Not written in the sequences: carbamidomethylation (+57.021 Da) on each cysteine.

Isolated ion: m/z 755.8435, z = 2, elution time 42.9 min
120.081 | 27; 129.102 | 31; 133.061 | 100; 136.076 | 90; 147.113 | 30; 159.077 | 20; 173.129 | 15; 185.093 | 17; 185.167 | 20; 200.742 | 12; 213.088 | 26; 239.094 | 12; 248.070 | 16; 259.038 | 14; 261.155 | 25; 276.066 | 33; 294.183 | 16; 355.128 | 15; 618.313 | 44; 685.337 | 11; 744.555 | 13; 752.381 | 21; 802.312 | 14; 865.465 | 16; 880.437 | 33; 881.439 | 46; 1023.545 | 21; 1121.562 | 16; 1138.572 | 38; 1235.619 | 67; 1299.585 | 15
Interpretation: DCPDGTLTVEEFK
Est. probability: 99%
Alternatives: none in contention
Mods: only the fixed ones; Calculated monoisotopic mass: 1509.6657 Da; Precursor error: +4.4 ppm; Explained intensity: 41%; Backbone bonds with an ion: 7 of 12; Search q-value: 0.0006
Labelled peaks: 147.113 y1, 294.183 y2, 752.381 y6, 865.465 y7, 1023.545 y9, 1138.572 y10, 1235.619 y11, 618.313 y11(2+), 276.066 b2, 129.102 y1-H2O, 248.070 a2, 120.081 imm. F

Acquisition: Proteomic comparison of mechanical injury-induced cysts and early stolons of the immortal jellyfish Turritopsis sp., focusing on extracellular signal sensing and translation initiation. Three biological replicates of each stage were analysed label-free. Peptides were produced with trypsin as the protease. Data were collected with HCD fragmentation on LTQ Orbitrap.